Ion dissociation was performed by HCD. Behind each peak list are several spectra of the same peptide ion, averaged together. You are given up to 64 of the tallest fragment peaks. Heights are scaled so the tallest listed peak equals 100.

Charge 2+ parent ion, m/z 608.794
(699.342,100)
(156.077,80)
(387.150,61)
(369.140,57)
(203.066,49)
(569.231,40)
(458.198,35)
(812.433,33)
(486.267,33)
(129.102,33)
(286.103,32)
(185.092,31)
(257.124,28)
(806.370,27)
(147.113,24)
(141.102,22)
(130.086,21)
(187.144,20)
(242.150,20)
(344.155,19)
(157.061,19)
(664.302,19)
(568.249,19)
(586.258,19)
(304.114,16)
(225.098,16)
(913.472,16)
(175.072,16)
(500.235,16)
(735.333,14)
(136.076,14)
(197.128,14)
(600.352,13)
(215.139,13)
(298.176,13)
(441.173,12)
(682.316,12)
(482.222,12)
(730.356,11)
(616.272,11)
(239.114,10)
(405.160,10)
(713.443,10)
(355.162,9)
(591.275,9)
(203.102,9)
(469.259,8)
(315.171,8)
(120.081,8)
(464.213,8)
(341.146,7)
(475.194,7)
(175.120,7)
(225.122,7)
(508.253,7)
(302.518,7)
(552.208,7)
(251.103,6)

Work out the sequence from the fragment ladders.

From precursor m/z 608.794 and charge 2+, the neutral mass comes to 1215.573 Da.

Stepping through the y ions from the C-terminus, beginning from water plus a proton (19.018):
y1 156.077: +137.059 = H
y2 257.124: +101.047 = T
y3 344.155: +87.031 = S
y4 458.198: +114.043 = N
y5 586.258: +128.060 = Q
y6 699.342: +113.084 = L/I
y7 812.433: +113.091 = L/I
y8 913.472: +101.039 = T
Step from the last y ion to MH+: 303.11 = a gap (residues unknown)

b ladder (N-terminus first), start = proton (1.007):
b2 203.066: +202.059 = a gap, perhaps A + M, or C + V, or D + S
b3 304.114: +101.048 = T
b4 405.160: +101.046 = T

Putting the steps together: (202.059 Da)TTLLQNSTH. This is not a full sequence. L is written for L/I.

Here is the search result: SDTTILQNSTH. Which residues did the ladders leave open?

SD accounts for the 202.059 gap (calc. 202.059).
Calculated mass 1215.573 Da; observed 1215.573 Da.

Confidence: 0.99
Peak identities: [(156.08, "y1"), (175.07, "a2"), (185.09, "internal-TT-18"), (187.14, "internal-TI-28"), (197.13, "internal-TI-18"), (203.07, "b2"), (203.10, "internal-TT"), (215.14, "internal-TI"), (239.11, "y2-18"), (242.15, "internal-LQ"), (257.12, "y2"), (286.10, "b3-18"), (304.11, "b3"), (344.16, "y3"), (387.15, "b4-18"), (405.16, "b4"), (441.17, "y4-17"), (458.20, "y4"), (500.24, "b5-18"), (568.25, "y5-18"), (569.23, "y5-17"), (586.26, "y5"), (682.32, "y6-17"), (699.34, "y6"), (812.43, "y7"), (913.47, "y8")]